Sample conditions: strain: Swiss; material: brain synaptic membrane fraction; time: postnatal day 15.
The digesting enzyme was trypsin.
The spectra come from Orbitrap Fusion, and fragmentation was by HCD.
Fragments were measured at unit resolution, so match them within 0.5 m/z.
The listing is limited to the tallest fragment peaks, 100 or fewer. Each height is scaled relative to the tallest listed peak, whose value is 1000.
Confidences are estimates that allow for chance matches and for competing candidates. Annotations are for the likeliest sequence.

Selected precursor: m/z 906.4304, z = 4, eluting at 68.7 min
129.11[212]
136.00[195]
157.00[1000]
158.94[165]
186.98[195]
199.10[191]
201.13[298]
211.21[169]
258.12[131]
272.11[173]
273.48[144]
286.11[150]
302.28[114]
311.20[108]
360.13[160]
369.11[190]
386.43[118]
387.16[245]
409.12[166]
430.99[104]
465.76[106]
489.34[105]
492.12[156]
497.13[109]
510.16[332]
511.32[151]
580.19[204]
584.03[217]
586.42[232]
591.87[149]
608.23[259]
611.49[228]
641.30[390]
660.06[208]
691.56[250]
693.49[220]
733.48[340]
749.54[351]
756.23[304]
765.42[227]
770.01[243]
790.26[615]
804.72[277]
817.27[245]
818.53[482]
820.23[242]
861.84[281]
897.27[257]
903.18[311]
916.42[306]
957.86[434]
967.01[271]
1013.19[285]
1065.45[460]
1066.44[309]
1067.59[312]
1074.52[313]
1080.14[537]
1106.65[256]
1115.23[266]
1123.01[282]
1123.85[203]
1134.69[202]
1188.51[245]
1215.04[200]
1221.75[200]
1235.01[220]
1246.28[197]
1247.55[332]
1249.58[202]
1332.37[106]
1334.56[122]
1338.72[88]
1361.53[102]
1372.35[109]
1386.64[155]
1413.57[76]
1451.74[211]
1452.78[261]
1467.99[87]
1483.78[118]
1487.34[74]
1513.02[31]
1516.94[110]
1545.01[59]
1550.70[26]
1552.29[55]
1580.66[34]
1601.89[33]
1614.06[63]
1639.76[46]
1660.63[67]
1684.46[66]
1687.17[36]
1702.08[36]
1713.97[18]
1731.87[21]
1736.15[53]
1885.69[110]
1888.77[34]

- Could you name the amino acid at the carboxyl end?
  Arginine (R).

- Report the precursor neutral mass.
  Computed: 3621.692 Da. Method: (m/z − 1.00728) × 4.

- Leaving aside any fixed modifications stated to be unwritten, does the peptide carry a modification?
  The answer is no.

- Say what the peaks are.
  136.00,immonium Y
157.00,b(2)-18 or y(1)-18
286.11,b(3)-17
409.12,y(3)
510.16,y(4)
511.32,y(4) isotope
611.49,b(11)^2+
641.30,y(5)
660.06,b(12)^2+
733.48,b(13)^2+ or y(13)^2+
790.26,b(14)^2+
818.53,b(15)^2+
903.18,b(24)^3+
916.42,y(8)
957.86,b(17)^2+
1013.19,b(18)-18^2+
1106.65,b(10)
1123.01,b(20)^2+
1188.51,b(21)^2+
1221.75,b(11)
1246.28,b(22)^2+
1247.55,y(11)
1361.53,y(12)-17
1413.57,y(25)^2+
1580.66,y(14)
1660.63,y(29)^2+

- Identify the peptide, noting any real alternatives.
  SSKPIKRPVLDPFIGYDEDSMDSETSSMTSFR
Est. probability: 0.98

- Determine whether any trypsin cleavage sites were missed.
  Yes; the enzyme missed 1, after K6.

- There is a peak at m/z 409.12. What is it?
  Peak at m/z 409.12, assigned y(3): the last 3 residues (SFR), charge 1+.